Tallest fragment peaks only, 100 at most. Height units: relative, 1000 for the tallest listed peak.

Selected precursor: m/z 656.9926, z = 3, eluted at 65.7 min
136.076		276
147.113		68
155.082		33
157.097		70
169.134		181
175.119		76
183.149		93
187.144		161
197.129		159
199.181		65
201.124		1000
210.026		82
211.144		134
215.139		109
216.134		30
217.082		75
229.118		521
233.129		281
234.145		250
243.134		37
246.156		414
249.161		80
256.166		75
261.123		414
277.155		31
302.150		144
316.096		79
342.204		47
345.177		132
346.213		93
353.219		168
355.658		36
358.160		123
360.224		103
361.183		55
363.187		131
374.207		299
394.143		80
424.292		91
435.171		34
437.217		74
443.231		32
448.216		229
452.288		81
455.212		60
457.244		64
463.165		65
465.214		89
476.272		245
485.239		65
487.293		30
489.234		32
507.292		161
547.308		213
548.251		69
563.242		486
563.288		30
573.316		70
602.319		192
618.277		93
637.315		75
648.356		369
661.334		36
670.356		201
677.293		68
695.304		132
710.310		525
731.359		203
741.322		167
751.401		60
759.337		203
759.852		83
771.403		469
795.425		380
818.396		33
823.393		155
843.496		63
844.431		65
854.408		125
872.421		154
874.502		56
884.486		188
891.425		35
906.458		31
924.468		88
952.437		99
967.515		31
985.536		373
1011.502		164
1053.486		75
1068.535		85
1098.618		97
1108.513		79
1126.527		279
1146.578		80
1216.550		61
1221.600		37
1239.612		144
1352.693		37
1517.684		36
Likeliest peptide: VGVPVPGFYTELFN(deam)SDAR
Est. probability: 0.99
Mods: deamidation on N14
Chemical formula: C91H133N21O28
Calculated mass: 1967.9629 Da
Share of listed intensity explained: 24%
Bond coverage: 14 of 17
Source protein: 1,4-alpha-glucan branching enzyme GlgB (glgB, P52981)
Residues: 694-711
Neutral mass: 1967.956 Da
Order not shown by the fragments: V1-G2, P6-F8
Ion assignments:
136.076,imm. Y
157.097,b2
175.119,y1
246.156,y2
256.166,b3
302.150,internal-PGF
353.219,b4
355.658,y6++
361.183,y3
424.292,a5
448.216,y4
452.288,b5
465.214,internal-PGFY
563.242,y5
661.334,internal-PVPGFY
695.304,internal-PGFYTE
710.310,y6
823.393,y7
952.437,y8
1053.486,y9
1146.578,b11
1216.550,y10
1517.684,y13
Looks chimeric with: DLEPYIINSEFTALESK/3 at m/z 657.00, with y1 147.113, b2 229.118, y2 234.145, b3 358.160, y3 363.187, b4 455.212, y4 476.272, y5 547.308, b5 618.277, y6 648.356, b6 731.359, y7 795.425, y8 924.468, y9 1011.502

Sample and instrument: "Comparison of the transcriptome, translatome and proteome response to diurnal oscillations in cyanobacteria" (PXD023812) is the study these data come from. Sample species: Synechocystis sp. PCC 6803 substr. GT-I. Conditions of this sample: strain: PCC 6803 substrain GT-I; material: cells; medium: BG-11; setting: turbidostat photobioreactor, artificial day-night light regime, 7% CO2. The digestion used trypsin. Acquisition: HCD on Q Exactive HF.